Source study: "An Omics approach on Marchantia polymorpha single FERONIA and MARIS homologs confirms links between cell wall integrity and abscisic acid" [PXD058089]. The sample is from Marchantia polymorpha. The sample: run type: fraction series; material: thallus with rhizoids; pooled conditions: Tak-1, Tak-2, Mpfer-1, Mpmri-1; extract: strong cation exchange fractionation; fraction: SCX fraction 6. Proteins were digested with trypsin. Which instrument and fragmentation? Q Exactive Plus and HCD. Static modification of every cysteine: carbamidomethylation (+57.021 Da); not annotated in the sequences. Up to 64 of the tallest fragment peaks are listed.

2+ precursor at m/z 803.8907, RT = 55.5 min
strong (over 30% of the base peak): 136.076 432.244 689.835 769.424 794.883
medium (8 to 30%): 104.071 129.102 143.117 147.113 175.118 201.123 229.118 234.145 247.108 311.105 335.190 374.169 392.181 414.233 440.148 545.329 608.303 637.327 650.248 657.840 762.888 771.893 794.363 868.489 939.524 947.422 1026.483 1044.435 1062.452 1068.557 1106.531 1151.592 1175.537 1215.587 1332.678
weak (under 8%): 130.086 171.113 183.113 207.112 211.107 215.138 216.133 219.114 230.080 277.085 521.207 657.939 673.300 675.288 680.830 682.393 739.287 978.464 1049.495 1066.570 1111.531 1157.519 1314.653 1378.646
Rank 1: EVYM[Oxidation]EAVSHLPTSK
Confidence: 99%
Competing matches: none close
PTMs: oxidation on M4
Theoretical neutral mass: 1605.7709 Da
Backbone bonds with an ion: 12 of 13
Precursor neutral mass: 1605.767 Da
Matched peaks: 129.102 y1-18, 130.086 y1-17, 136.076 Imm-Y, 143.117 internal-AV-28, 147.113 y1, 171.113 internal-AV, 201.123 a2, 211.107 b2-18, 216.133 y2-18, 229.118 b2, 234.145 y2, 277.085 internal-M[Oxidation]E, 311.105 internal-YM[Oxidation], 335.190 y3, 374.169 b3-18, 392.181 b3, 414.233 y4-18, 432.244 y4, 440.148 internal-YM[Oxidation]E, 521.207 b4-18, 545.329 y5, 608.303 y11(2+), 650.248 b5-18, 657.840 y12-64(2+), 680.830 y12-18(2+), 682.393 y6, 689.835 y12(2+), 739.287 b6, 769.424 y7, 771.893 p-64(2+), 794.883 p-18(2+), 868.489 y8, 939.524 y9, 1044.435 b9-18, 1062.452 b9, 1068.557 y10, 1157.519 b10-18, 1175.537 b10, 1215.587 y11, 1378.646 y12